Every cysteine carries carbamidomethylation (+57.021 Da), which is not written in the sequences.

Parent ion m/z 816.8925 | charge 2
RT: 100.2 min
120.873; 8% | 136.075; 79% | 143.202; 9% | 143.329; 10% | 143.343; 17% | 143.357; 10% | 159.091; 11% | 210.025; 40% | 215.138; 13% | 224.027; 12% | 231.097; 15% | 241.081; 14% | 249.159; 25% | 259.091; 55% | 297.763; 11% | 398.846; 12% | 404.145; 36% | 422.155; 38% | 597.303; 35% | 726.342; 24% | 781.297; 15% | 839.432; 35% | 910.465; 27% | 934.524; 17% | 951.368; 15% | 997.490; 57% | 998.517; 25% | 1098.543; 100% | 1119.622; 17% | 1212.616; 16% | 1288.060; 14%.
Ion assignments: Imm-Y at 136.075; int IT at 215.138; a2 at 231.097; b2-H2O at 241.081; b2 at 259.091; b3-H2O at 404.145; b3 at 422.155; y5 at 597.303; y6 at 726.342; y7 at 839.432; y8 at 910.465; y9 at 997.490; y10 at 1098.543
Leading candidate: EEYITSALESTEEK[Label:2H(4)]
Conf.: 99%
PTMs: a SILAC label on K14
Elemental formula: C69H105[2H]4N15O30
Monoisotopic mass: 1631.7716 Da
Precursor error: -0.7 ppm
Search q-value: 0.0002
Protein match: Kinesin-like protein KIF11 (KIF11, P52732)
Protein positions: 478-491
Precursor neutral mass: 1631.770 Da

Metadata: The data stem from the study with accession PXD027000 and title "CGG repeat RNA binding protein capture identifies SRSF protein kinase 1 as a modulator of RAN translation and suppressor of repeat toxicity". Source organism: Homo sapiens. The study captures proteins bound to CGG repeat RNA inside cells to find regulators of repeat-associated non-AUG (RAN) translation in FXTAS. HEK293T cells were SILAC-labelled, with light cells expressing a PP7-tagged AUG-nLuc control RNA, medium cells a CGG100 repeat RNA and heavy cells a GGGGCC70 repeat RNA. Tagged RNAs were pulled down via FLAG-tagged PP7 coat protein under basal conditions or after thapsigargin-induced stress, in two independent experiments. Recorded for this sample: strain: HEK293T; material: cells; extract: FLAG pull-down of PP7-tagged RNA. Proteolysis: trypsin. Setup: Orbitrap Fusion, HCD.